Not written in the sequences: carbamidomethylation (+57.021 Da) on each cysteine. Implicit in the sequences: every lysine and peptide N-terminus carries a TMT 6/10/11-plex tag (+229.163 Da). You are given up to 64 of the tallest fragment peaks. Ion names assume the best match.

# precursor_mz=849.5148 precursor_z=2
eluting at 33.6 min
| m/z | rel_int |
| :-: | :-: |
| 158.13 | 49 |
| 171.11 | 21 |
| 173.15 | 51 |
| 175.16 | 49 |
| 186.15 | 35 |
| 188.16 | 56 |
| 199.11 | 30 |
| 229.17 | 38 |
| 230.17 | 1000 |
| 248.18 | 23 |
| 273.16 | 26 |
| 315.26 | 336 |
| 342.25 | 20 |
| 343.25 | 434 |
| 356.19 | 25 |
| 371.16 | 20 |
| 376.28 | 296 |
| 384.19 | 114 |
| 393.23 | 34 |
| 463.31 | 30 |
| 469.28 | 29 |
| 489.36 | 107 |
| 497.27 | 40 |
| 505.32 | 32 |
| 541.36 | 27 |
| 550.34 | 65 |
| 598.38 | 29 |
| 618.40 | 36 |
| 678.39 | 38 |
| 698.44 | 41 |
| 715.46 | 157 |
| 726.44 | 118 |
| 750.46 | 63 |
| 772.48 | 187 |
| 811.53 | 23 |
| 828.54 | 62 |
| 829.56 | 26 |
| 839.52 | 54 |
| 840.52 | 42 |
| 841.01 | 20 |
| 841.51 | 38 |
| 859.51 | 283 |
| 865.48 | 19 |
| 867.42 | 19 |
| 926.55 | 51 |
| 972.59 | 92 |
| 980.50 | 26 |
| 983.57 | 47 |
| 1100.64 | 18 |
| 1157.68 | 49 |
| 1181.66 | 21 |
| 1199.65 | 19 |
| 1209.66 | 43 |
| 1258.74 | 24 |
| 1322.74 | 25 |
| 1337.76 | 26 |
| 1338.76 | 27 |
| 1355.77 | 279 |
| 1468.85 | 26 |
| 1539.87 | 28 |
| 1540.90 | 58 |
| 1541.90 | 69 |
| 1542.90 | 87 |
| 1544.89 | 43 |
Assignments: 376.28: y1, 489.36: y2, 618.40: y3, 715.46: y4, 772.48: y5, 859.51: y6, 972.59: y7, 1100.64: y8, 1157.68: y9, 1355.77: y11, 678.39: y11++, 343.25: b1, 541.36: b3, 598.38: b4, 726.44: b5, 839.52: b6, 926.55: b7, 983.57: b8, 1209.66: b10, 1337.76: y11-H2O, 1338.76: y11-NH3, 315.26: a1, 698.44: a5, 811.53: a6, 840.52: parent-H2O++, 841.01: parent-NH3++, 171.11: int. PT-CO, 199.11: int. PT, 371.16: int. SGPE, 384.19: int. PTGQ, 497.27: int. PTGQI, 230.17: intact tag, 841.51: parent-NH3++ isotope
What it could be:
1) LPTGQISGPEIK (confidence 99%)
Elemental formula: C71[13C]8H134N16[15N]2O22; Monoisotopic mass: 1697.0129 Da; Mass error: +1.3 ppm; Cleavages seen: 10 of 11; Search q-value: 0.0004; Observed mass: 1697.015 Da

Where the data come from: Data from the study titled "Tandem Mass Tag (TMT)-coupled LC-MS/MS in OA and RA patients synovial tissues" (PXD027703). Sample source (organism): Homo sapiens. The sample: run type: fraction series; material: synovial tissue; mixed groups: rheumatoid arthritis pools and osteoarthritis pools; extract: high pH reversed-phase peptide fraction. Digest: trypsin. These are HCD spectra acquired on Q Exactive.